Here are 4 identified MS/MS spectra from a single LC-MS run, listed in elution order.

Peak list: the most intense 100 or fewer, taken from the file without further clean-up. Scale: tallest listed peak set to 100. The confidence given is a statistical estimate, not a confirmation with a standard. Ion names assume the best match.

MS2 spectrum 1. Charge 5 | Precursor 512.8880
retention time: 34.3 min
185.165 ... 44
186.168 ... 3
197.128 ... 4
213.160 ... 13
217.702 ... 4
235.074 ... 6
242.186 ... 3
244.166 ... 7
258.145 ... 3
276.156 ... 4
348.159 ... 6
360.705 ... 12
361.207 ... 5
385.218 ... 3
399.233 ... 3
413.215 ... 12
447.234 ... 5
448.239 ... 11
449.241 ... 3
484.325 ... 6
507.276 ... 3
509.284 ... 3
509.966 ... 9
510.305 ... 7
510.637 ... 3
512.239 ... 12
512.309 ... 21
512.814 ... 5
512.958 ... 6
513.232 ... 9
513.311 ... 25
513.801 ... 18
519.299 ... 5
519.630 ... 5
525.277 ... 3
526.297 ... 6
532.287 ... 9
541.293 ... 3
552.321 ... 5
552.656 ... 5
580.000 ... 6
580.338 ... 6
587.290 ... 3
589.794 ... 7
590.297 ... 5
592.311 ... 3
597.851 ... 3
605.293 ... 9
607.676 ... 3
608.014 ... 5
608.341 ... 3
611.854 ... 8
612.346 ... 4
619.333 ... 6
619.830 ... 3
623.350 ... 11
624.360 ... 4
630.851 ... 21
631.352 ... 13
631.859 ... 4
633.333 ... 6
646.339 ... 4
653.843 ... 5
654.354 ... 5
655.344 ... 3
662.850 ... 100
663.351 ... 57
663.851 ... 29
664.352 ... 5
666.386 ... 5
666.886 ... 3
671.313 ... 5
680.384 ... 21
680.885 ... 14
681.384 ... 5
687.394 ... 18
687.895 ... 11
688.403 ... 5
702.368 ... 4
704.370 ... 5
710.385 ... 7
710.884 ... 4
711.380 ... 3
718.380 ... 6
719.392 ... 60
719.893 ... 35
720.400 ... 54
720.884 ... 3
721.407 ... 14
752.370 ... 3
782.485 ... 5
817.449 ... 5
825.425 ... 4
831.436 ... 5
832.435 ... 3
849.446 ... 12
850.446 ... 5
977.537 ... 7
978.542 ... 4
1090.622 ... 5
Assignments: 385.22 y3 +HTK, 532.29 y4 +F, 633.33 y5 +T, 704.37 y6 +A, 611.85 b11++, 680.38 b12++ +H, 519.30 b14+++ +PV, 552.32 b15+++ +V, 509.28 precursor-H2O^5, 519.63 b14+++ isotope, 552.66 b15+++ isotope, 680.89 b12++ isotope, 681.38 b12++ 2nd isotope
Likeliest peptide: ARQITNTRPLAHPVVTTATFHTK, 0.90
Mods: none; Elemental formula: C113H186N36O32; Theoretical neutral mass: 2559.4034 Da; Order taken from the database: A1-A11, P13-V14, H21-K23
Another precursor seems to contribute: VLSM(+15.99)LKEPPLHEK/3 at m/z 512.95, with 213.16 b2, 276.16 y2, 413.22 y3, 526.30 y4, 623.35 y5, 688.40 b6, 720.40 y6, 817.45 b7, 849.45 y7, 977.54 y8, 1090.62 y9

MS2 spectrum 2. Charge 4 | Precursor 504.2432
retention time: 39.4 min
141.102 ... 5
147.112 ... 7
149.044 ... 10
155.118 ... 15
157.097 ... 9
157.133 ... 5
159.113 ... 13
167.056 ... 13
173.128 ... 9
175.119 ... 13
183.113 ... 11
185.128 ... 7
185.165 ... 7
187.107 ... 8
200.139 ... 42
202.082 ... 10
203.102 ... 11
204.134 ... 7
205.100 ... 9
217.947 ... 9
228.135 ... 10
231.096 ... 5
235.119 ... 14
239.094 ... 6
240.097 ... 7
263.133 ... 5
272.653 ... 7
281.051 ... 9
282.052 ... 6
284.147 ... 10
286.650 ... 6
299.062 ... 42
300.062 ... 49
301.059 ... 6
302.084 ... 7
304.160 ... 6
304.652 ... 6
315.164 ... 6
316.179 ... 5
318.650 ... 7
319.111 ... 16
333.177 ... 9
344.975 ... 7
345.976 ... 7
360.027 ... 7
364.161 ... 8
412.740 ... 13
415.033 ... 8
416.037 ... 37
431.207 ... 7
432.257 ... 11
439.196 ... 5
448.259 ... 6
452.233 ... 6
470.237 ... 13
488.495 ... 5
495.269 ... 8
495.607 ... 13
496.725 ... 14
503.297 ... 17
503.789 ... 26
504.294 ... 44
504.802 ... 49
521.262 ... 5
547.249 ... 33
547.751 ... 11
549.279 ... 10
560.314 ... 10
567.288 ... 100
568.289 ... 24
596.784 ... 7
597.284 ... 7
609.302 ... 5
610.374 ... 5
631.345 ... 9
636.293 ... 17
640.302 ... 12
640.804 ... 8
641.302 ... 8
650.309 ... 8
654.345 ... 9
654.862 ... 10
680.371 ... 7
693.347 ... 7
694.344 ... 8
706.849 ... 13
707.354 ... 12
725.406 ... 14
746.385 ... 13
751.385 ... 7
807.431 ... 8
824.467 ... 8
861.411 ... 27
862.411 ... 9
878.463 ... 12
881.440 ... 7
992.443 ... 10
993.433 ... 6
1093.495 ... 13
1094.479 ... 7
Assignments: 175.12 y1 +R, 304.16 y2 +E, 432.26 y3 +K, 560.31 y4 +Q, 631.35 y5 +A, 316.18 y5++, 746.39 y6 +D, 861.41 y7 +D, 431.21 y7++, 992.44 y8 +M, 496.73 y8++, 1093.50 y9 +T, 547.25 y9++, 596.78 y10++ +V, 640.30 y11++ +S, 636.29 b5, 318.65 b5++, 452.23 b8-H2O++, 315.16 QVS internal, 547.75 y9++ isotope, 597.28 y10++ isotope, 640.80 y11++ isotope, 641.30 y11++ 2nd isotope, 862.41 y7 isotope
Likeliest peptide: M(+15.99)GRFQVSVTMDDAQKER, 0.99
Mods: oxidation on M1; Elemental formula: C82H136N26O29S2; Theoretical neutral mass: 2012.9408 Da; Order taken from the database: M1-Q5

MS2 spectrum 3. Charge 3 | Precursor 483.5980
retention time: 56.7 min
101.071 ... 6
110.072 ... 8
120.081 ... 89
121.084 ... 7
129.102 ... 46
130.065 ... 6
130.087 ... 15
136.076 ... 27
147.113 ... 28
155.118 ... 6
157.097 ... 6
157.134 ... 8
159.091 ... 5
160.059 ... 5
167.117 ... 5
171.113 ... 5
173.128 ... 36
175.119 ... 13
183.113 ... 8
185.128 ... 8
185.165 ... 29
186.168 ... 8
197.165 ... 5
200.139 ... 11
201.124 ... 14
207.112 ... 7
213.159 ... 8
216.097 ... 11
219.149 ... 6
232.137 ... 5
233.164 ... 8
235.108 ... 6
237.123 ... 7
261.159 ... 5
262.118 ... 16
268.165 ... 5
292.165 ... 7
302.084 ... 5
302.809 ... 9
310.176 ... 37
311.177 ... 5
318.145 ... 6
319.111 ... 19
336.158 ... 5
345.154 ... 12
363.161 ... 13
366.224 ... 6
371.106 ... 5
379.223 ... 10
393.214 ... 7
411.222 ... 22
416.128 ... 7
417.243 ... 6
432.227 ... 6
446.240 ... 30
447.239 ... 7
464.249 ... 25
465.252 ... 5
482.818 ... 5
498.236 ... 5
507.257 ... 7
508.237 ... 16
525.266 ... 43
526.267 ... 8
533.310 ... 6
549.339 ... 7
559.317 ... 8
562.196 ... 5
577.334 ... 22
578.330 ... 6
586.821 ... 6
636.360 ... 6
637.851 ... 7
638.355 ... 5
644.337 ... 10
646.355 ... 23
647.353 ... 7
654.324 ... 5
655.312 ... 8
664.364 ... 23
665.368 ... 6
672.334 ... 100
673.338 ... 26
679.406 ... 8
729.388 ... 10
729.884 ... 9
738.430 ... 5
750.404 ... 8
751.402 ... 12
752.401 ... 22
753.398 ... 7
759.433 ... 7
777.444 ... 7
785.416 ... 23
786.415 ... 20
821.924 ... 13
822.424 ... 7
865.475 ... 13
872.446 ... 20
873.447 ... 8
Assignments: 147.11 y1 +K, 310.18 y2 +Y, 411.22 y3 +T, 525.27 y4 +N, 672.33 y5 +F, 785.42 y6 +L, 393.21 y6++, 872.45 y7 +S, 292.17 b2 +KY, 464.25 b4 +AT, 577.33 b5 +L, 664.36 b6 +S, 777.44 b7 +L, 129.10 y1-H2O, 130.09 y1-NH3, 507.26 y4-H2O, 508.24 y4-NH3, 654.32 y5-H2O, 655.31 y5-NH3, 446.24 b4-H2O, 559.32 b5-H2O, 646.36 b6-H2O, 759.43 b7-H2O, 549.34 a5, 173.13 LS-CO internal, 183.11 LS-H2O internal, 201.12 LS internal, 207.11 YA-CO internal, 216.10 NT internal, 233.16 LF-CO internal, 235.11 YA internal, 261.16 LF internal, 262.12 FN internal, 120.08 imm F, 136.08 imm Y, 121.08 imm F isotope, 311.18 y2 isotope, 447.24 b4-H2O isotope, 465.25 b4 isotope, 526.27 y4 isotope, 647.35 b6-H2O isotope, 665.37 b6 isotope, 673.34 y5 isotope, 786.42 y6 isotope, 873.45 y7 isotope
Likeliest peptide: KYATLSLFNTYK, 0.99
Mods: none; Elemental formula: C69H105N15O19; Theoretical neutral mass: 1447.7711 Da; Order taken from the database: K1-Y2, A3-T4

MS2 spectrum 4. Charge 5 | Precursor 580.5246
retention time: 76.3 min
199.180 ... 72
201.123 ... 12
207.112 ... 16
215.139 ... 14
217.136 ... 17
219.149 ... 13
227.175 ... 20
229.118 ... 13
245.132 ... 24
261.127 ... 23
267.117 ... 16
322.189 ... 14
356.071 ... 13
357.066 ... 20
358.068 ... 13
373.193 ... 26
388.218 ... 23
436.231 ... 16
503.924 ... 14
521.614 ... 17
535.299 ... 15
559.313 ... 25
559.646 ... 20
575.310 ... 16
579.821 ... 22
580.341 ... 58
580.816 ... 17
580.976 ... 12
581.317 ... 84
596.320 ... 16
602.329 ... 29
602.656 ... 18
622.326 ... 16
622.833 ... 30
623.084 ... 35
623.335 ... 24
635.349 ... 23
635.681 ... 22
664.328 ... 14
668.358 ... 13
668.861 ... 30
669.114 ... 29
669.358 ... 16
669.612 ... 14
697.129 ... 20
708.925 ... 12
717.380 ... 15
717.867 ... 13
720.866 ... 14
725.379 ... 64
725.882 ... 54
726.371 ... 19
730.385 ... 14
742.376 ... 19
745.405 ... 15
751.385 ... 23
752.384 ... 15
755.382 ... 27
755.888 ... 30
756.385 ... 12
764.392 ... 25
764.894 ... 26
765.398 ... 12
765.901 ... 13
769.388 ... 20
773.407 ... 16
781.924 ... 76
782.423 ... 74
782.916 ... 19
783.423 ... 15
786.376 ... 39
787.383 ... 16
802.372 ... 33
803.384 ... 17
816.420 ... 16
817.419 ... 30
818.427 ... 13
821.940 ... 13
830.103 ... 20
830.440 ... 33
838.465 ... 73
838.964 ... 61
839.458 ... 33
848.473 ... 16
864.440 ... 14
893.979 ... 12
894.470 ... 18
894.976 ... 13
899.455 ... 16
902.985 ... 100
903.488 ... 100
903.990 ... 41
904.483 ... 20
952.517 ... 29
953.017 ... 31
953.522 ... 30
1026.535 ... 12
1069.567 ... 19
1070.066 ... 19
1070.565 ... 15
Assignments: 668.36 y11++, 725.38 y12++ +N, 781.92 y13++ +L, 521.61 y13+++, 838.47 y14++ +L, 559.31 y14+++, 902.99 y15++ +E, 602.33 y15+++, 952.52 y16++ +V, 635.35 y16+++, 1069.57 y18++ +SF, 830.10 y21+++ +HNV, 227.18 b2 +LL, 773.41 y13-NH3++, 893.98 y15-H2O++, 894.47 y15-NH3++, 199.18 a2, 322.19 ALH internal, 436.23 ALHN internal, 559.65 y14+++ isotope, 635.68 y16+++ isotope, 725.88 y12++ isotope, 782.42 y13++ isotope, 830.44 y21+++ isotope, 838.96 y14++ isotope, 894.98 y15-NH3++ isotope, 903.49 y15++ isotope, 903.99 y15++ 2nd isotope, 953.02 y16++ isotope, 953.52 y16++ 2nd isotope, 1070.07 y18++ isotope, 1070.57 y18++ 2nd isotope
Likeliest peptide: LLALHNVSFVELLNAYRTNRQEGLK, 0.90
Mods: none; Elemental formula: C130H212N38O37; Theoretical neutral mass: 2897.5876 Da; Order taken from the database: A3-L4, H5-V7, S8-F9, A15-K25

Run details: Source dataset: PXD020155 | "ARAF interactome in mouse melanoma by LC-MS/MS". Sample species: Mus musculus. NP40 lysis; anti-ARAF immunoprecipitation with protein-A magnetic beads; on-bead trypsin/LysC digestion; C18 StageTip desalting; nanoLC on a 50 cm C18 column; Q Exactive HF-X, data-dependent top-20 HCD, label-free. Protease for the digest: trypsin. How were the spectra acquired? On Q Exactive HF-X, using HCD.